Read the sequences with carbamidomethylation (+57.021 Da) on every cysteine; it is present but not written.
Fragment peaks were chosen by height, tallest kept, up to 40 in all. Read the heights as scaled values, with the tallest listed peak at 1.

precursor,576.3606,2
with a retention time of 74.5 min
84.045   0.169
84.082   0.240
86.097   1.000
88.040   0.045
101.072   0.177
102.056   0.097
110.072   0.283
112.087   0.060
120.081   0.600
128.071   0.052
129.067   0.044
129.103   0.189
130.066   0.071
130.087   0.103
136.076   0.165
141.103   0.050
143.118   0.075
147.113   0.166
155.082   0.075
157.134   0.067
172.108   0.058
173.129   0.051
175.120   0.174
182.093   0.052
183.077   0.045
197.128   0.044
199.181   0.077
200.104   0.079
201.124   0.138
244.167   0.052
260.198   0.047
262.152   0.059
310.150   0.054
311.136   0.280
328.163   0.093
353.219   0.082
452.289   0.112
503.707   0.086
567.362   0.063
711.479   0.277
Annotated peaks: 147.113 y1 +K | 260.198 y2 +I | 711.479 y7 | 200.104 b2 +QA | 328.163 b3 +Q | 129.103 y1-H2O | 130.087 y1-NH3 | 182.093 b2-H2O | 183.077 b2-NH3 | 310.150 b3-H2O | 311.136 b3-NH3 | 101.072 a1 | 172.108 a2 | 567.362 p-H2O^2 | 353.219 internal PLAA | 452.289 internal QIPL | 84.045 imm(Q-NH3) | 84.082 imm(K-NH3) | 86.097 imm(L/I)
Call: QAQIPLAAVIK
ID confidence: high
Competing matches: nothing close
Molecular formula: C53H94N14O14
Intensity explained: 58%
Cleavages seen: 5 of 10
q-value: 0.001
Precursor neutral mass: 1150.707 Da
Order taken from the database: Q1-A2, P5-V9

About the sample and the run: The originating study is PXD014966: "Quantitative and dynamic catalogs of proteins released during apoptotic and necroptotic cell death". The sample was taken from Homo sapiens. Sample conditions: treatment: vehicle (DMSO); time: 7 h; method: label-free. The digesting enzyme was trypsin. The spectra were recorded with HCD fragmentation.